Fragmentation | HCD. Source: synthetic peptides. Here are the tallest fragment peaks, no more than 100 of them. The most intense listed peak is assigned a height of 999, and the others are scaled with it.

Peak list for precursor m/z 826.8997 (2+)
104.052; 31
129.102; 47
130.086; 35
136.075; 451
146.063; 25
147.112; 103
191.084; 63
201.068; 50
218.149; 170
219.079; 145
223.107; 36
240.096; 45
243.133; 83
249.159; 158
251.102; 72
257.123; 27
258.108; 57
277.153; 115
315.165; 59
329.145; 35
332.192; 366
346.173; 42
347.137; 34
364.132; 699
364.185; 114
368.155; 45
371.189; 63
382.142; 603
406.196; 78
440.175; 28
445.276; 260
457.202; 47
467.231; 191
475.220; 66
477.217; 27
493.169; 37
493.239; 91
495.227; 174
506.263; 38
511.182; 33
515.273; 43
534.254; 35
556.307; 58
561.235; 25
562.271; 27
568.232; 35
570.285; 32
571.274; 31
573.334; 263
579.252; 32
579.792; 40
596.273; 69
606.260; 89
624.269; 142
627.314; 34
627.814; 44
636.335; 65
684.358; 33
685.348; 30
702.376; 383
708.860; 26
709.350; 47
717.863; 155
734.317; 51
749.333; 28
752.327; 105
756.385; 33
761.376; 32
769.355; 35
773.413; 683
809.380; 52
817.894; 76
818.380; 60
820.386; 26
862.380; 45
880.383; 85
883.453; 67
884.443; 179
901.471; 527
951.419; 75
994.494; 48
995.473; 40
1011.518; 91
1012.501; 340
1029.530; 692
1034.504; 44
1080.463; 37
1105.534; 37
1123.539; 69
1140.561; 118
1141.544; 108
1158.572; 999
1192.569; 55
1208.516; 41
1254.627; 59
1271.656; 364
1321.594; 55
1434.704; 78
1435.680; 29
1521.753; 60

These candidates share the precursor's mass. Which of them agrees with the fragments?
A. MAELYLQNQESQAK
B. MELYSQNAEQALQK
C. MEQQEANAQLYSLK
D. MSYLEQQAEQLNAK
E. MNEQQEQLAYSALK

D (MSYLEQQAEQLNAK).

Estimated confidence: 99%
Assignments: immonium M (104.052); y1-H2O (129.102); y1-NH3 (130.086); immonium Y (136.075); y1 (147.112); a2 (191.084); b2-H2O (201.068); y2 (218.149); b2 (219.079); int(SY-CO) (223.107); int(EQ-H2O) (240.096); int(LE) (243.133); int(YL-CO) (249.159); int(SY) (251.102); int(QQ) (257.123); int(EQ) (258.108); int(YL) (277.153); y3-NH3 (315.165); int(QAE) (329.145); y3 (332.192); int(SYL-H2O) (346.173); b3-H2O (364.132); int(SYL) (364.185); int(LEQ) (371.189); b3 (382.142); int(YLE) (406.196); y4 (445.276); int(EQQA) (457.202); a4 (467.231); b4-H2O (477.217); b4 (495.227); y9-H2O 2+ (506.263); y9 2+ (515.273); int(YLEQ) (534.254); y5-NH3 (556.307); y10-NH3 2+ (571.274); y5 (573.334); y10 2+ (579.792); a5 (596.273); b5-H2O (606.260); b5 (624.269); y11-NH3 2+ (627.814); y11 2+ (636.335); y6-NH3 (685.348); y6 (702.376); y12-H2O 2+ (708.860); y12-NH3 2+ (709.350); y12 2+ (717.863); b6-H2O (734.317); b6 (752.327); y7-NH3 (756.385); y13 2+ (761.376); y7 (773.413); precursor-H2O 2+ (817.894); precursor-NH3 2+ (818.380); b7-H2O (862.380); b7 (880.383); y8-H2O (883.453); y8-NH3 (884.443); y8 (901.471); b8 (951.419); y9-H2O (1011.518); y9-NH3 (1012.501); y9 (1029.530); b9 (1080.463); y10-H2O (1140.561); y10-NH3 (1141.544); y10 (1158.572); b10 (1208.516); y11-NH3 (1254.627); y11 (1271.656); b11 (1321.594); y13 (1521.753)